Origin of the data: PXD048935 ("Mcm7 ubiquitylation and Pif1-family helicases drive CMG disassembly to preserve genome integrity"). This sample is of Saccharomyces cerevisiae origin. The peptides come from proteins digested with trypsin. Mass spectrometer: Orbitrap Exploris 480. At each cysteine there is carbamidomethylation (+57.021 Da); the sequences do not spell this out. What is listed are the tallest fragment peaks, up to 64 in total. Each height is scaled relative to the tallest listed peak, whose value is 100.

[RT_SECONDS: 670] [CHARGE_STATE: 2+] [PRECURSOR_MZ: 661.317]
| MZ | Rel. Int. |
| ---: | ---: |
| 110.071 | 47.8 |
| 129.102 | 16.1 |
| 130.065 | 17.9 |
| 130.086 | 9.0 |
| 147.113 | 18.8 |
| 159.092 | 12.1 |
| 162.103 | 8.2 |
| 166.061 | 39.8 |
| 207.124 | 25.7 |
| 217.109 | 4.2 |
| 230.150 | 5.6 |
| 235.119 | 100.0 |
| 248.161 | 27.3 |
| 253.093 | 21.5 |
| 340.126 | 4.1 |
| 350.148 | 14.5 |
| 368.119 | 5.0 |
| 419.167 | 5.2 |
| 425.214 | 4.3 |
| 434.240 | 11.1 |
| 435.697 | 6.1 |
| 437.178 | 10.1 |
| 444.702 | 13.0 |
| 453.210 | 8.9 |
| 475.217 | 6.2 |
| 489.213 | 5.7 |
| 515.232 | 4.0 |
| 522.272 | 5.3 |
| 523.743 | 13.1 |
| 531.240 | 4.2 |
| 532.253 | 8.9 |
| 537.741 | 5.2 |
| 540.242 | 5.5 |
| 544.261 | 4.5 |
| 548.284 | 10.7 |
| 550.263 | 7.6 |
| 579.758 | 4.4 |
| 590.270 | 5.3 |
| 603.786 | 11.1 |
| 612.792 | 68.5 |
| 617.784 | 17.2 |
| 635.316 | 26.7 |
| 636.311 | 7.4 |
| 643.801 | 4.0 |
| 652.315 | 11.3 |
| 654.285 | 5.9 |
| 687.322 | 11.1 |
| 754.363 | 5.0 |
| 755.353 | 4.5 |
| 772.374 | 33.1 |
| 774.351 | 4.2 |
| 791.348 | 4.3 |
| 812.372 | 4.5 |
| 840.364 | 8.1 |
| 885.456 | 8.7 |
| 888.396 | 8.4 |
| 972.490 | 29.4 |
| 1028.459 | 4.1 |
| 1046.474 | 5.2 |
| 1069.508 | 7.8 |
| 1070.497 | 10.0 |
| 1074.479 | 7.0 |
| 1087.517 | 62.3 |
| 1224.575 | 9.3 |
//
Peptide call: PHDSIHSNWTK
Certainty: 99%
Modifications: none
Calculated mass: 1320.6211 Da
Bonds covered: 10 of 10
Species: Saccharomyces cerevisiae
Measured neutral mass: 1320.619 Da
Residues whose order the peaks leave open: none
Matched peaks: imm(H) at 110.071; y1-H2O at 129.102; y1-NH3 at 130.086; y1 at 147.113; imm(W) at 159.092; a2 at 207.124; b2-H2O at 217.109; y2-H2O at 230.150; b2 at 235.119; y2 at 248.161; HD internal at 253.093; HDS internal at 340.126; b3 at 350.148; b4-H2O at 419.167; SIHS internal at 425.214; y3 at 434.240; b8-H2O^2 at 435.697; b4 at 437.178; b8^2 at 444.702; HDSI internal at 453.210; SNWT internal at 489.213; b5-H2O at 532.253; b9^2 at 537.741; y9^2 at 544.261; y4 at 548.284; b5 at 550.263; b10-NH3^2 at 579.758; y10-H2O^2 at 603.786; y10^2 at 612.792; y5 at 635.316; precursor-H2O^2 at 652.315; b6 at 687.322; y6-H2O at 754.363; y6-NH3 at 755.353; y6 at 772.374; b7 at 774.351; y7 at 885.456; b8 at 888.396; y8 at 972.490; a9 at 1046.474; y9-H2O at 1069.508; y9-NH3 at 1070.497; b9 at 1074.479; y9 at 1087.517; y10 at 1224.575